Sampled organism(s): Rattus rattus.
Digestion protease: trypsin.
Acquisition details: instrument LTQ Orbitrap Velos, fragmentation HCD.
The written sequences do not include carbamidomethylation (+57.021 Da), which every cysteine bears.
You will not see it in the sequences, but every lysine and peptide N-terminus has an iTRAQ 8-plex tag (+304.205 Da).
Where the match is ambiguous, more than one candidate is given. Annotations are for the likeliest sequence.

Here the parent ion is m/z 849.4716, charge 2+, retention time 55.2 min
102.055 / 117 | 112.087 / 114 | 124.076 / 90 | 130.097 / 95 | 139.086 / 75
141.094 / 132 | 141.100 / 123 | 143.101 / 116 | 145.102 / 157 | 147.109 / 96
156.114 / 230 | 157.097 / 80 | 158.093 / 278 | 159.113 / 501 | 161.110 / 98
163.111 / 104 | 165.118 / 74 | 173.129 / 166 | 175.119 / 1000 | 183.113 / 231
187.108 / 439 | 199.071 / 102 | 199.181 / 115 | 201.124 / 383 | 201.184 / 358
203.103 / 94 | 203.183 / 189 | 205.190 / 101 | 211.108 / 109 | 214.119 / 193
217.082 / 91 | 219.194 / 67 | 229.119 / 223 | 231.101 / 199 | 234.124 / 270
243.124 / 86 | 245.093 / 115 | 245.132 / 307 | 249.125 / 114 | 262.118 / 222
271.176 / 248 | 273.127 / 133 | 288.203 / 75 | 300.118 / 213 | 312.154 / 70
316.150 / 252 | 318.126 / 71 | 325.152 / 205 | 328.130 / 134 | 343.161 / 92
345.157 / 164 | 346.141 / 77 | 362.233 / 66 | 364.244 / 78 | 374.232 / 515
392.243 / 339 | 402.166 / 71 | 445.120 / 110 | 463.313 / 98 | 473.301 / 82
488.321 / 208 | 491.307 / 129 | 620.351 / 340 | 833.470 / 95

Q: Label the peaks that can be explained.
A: y1 (175.12), b3 (620.35), b1 (392.24), y1-NH3 (158.09), y2-NH3 (271.18), int TES-H2O (300.12), y4 (488.32), int EVN-H2O (325.15), b2 (491.31), E immonium (102.06), R-NH3 immonium (112.09), a2 (463.31), b5 (833.47), int EVN (343.16), b2-H2O (473.30), a1 (364.24), y2 (288.20), int TES (318.13)

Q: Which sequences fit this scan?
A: SVEVNFTESLLR
Confidence: secure